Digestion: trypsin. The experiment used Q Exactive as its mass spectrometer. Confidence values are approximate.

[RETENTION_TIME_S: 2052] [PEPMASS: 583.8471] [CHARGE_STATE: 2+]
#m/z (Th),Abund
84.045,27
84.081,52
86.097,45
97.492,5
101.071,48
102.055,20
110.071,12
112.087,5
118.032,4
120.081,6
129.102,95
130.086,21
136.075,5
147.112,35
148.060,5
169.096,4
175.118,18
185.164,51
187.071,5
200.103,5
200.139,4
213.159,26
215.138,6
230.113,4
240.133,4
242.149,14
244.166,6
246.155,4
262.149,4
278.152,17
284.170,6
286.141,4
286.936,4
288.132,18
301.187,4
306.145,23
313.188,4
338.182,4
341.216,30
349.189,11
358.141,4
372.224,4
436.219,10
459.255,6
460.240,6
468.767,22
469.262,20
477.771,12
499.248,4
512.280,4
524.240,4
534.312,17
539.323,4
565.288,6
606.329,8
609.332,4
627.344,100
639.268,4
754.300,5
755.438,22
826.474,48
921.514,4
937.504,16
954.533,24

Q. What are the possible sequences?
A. VLQAKPASGPAK (99%)

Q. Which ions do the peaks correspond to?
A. [(84.045, "Imm-Q-NH3"), (84.081, "Imm-K-NH3"), (86.097, "Imm-L/I"), (101.071, "Imm-Q"), (129.102, "y1-H2O"), (130.086, "y1-NH3"), (147.112, "y1"), (169.096, "internal PA"), (185.164, "a2"), (200.103, "internal QA"), (200.139, "y2-H2O"), (213.159, "b2"), (242.149, "internal LQ"), (313.188, "internal LQA"), (341.216, "b3"), (372.224, "y4"), (459.255, "y5"), (468.767, "y10-H2O(2+)"), (469.262, "y10-NH3(2+)"), (477.771, "y10(2+)"), (512.280, "y6-H2O"), (534.312, "y11(2+)"), (609.332, "y7-H2O"), (627.344, "y7"), (755.438, "y8"), (826.474, "y9"), (937.504, "y10-NH3"), (954.533, "y10")]